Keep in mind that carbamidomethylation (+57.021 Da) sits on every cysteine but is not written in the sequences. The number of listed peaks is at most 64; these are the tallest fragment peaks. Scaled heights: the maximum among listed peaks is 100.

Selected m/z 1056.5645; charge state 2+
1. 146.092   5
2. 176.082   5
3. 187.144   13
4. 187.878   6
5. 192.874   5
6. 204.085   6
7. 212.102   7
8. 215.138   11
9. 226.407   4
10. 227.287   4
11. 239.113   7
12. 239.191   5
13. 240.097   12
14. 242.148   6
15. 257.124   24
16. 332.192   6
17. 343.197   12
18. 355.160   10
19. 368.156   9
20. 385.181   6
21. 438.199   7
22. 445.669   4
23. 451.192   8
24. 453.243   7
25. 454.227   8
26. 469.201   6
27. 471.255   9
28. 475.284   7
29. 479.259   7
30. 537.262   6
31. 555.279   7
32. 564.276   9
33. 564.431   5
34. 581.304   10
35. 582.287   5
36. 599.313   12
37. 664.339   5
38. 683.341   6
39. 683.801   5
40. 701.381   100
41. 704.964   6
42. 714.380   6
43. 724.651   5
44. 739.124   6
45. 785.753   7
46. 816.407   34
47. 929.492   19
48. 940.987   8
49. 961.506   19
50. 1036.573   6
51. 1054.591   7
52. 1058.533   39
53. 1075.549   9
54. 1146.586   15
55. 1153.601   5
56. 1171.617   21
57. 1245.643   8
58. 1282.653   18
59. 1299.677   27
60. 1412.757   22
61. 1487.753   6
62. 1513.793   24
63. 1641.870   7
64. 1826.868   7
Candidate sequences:
1. TLQQQTIQIEIDPEQTVK, confident, 99%
Modifications: none; Monoisotopic mass: 2111.1110 Da; Precursor error: +1.6 ppm; Bond coverage: 12 of 17; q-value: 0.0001; Protein: UV excision repair protein RAD23 (RAD23A, A0A671XQR5); Location: 7-24; Species: Sparus aurata; Neutral mass: 2111.114 Da
Ions assigned:
* 187.14 = a2
* 215.14 = b2
* 242.15 = int LQ
* 257.12 = int QQ
* 343.20 = b3
* 355.16 = int PEQ
* 385.18 = int QQQ
* 453.24 = b4-H2O
* 454.23 = b4-NH3
* 471.26 = b4
* 475.28 = y4
* 555.28 = int PEQTV
* 581.30 = b5-H2O
* 582.29 = b5-NH3
* 599.31 = b5
* 701.38 = y6
* 816.41 = y7
* 929.49 = y8
* 940.99 = y16-NH3++
* 1036.57 = b9-H2O
* 1054.59 = b9
* 1058.53 = y9
* 1153.60 = y10-H2O
* 1171.62 = y10
* 1282.65 = y11-NH3
* 1299.68 = y11
* 1412.76 = y12
* 1641.87 = y14

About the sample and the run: In terms of species, the sample is from Sparus aurata. Skin mucus diluted, solubilised with DTT/EDTA buffer, cleaned up with a 2D clean-up kit, SP3 preparation, trypsin/LysC digestion; nanoLC C18 (50 cm) on Q Exactive, positive DDA top-10 HCD. Digestion of the proteins employed trypsin. Source instrument: Q Exactive.